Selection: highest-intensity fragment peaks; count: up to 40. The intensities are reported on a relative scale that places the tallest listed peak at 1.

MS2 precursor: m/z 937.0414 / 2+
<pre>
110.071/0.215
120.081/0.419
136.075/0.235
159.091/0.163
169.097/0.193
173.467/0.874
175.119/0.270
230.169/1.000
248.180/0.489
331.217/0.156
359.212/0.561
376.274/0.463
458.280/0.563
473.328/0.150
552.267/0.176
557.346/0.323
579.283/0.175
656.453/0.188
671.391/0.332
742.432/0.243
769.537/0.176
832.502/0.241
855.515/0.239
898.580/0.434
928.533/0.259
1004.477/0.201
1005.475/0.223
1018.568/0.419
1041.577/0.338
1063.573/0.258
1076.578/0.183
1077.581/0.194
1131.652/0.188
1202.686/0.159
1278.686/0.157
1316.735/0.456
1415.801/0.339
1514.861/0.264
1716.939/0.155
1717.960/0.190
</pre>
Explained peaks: y1+ (175.119) | y7+ (832.502) | y9+ (1018.568) | y10+ (1131.652) | y11+ (1202.686) | y12+ (1316.735) | y13+ (1415.801) | y14+ (1514.861) | b1+ (359.212) | b2+ (458.280) | b3+ (557.346) | b4+ (671.391) | b5+ (742.432) | b6+ (855.515) | b8+ (1041.577) | a1+ (331.217) | precursor-NH3++ (928.533) | imm(F) (120.081) | whole tag (230.169)
Candidates:
1. [TMT6plex]-EVVNALGELGLVQFR [0.99]
Modified residues: a TMT 6/10/11-plex tag on the N-terminus
Elemental formula: C82[13C]4H142N21[15N]O24
Bonds covered: 8 of 14
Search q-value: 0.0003
Protein match: V-type proton ATPase subunit a (CTHT_0006730, G0RYH7)
Protein positions: 28-42
Residues whose order the peaks leave open: G7-E8, L9-F14

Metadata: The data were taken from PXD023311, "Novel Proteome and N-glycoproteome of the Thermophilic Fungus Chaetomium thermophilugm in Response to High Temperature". Derived from Thermochaetoides thermophila. The peptides come from proteins digested with trypsin. Instrument = Q Exactive Plus; fragmentation = HCD.